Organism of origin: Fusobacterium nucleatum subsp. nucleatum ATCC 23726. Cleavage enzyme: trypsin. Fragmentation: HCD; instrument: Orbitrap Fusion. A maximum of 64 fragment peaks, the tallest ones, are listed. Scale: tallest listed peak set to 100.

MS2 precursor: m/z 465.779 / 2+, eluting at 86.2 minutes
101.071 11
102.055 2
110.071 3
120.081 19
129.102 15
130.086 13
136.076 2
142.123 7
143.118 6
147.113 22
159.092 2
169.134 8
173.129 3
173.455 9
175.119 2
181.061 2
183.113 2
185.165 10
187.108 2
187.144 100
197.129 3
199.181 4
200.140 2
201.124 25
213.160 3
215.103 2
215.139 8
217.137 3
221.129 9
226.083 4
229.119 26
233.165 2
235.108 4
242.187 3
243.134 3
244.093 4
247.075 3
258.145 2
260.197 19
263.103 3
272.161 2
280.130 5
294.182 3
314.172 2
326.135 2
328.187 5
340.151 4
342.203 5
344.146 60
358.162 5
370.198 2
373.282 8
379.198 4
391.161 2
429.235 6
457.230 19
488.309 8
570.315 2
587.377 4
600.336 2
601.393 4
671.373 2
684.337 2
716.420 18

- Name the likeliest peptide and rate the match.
  TIDIDLIK - fairly high, 95%

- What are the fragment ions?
  187.144: a2
344.146: internal-DID
147.113: y1
260.197: y2
457.230: internal-IDID
716.420: y6
129.102: y1-H2O
130.086: y1-NH3
488.309: y4
215.139: b2
373.282: y3
342.203: internal-IDI
601.393: y5
197.129: b2-H2O
242.187: y2-H2O

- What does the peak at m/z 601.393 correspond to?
  The ion at m/z 601.393 is y5, corresponding to the last 5 residues (IDLIK), charge 1+.

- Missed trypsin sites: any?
  No.